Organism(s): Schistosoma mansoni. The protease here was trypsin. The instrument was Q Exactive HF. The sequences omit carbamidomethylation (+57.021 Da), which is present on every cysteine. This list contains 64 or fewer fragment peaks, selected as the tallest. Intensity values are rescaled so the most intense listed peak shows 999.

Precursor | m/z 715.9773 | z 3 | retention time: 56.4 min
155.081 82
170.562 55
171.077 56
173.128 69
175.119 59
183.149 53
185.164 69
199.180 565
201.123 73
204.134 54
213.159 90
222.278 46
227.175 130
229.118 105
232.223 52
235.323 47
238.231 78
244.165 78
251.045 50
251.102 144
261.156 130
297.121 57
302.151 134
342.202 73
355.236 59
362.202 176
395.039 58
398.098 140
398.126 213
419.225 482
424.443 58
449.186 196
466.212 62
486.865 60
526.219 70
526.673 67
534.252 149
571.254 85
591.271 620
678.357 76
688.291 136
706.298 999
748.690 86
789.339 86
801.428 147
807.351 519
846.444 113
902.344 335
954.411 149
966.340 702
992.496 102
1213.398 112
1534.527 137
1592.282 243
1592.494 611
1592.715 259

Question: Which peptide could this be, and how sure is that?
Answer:
1) IIP(+15.99)GFMCQGGDFTN(+0.98)GDGTGGK (prob. 0.85)
2) IIPGFM(+15.99)CQGGDFTN(+0.98)GDGTGGK (prob. 0.15)

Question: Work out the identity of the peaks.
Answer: {"171.077": "int. P(+15.99)G", "199.180": "a2+", "204.134": "y2+", "227.175": "b2+", "261.156": "y3+", "362.202": "y4+", "419.225": "y5+", "449.186": "int. P(+15.99)GFM", "526.219": "y11-H2O++", "534.252": "y6+", "591.271": "y7+", "688.291": "y8-H2O+", "706.298": "y8+", "789.339": "y9-H2O+", "807.351": "y9+", "954.411": "y10+"}

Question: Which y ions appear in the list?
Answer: y2, y3, y4, y5, y6, y7, y8, y9 and y10.

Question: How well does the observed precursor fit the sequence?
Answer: Referenced to the computed m/z of 715.9787, the error is -2.0 ppm.

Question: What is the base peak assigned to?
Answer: m/z: 706.298 | Ion: y8+ | Description: the last 8 residues (NGDGTGGK), charge 1+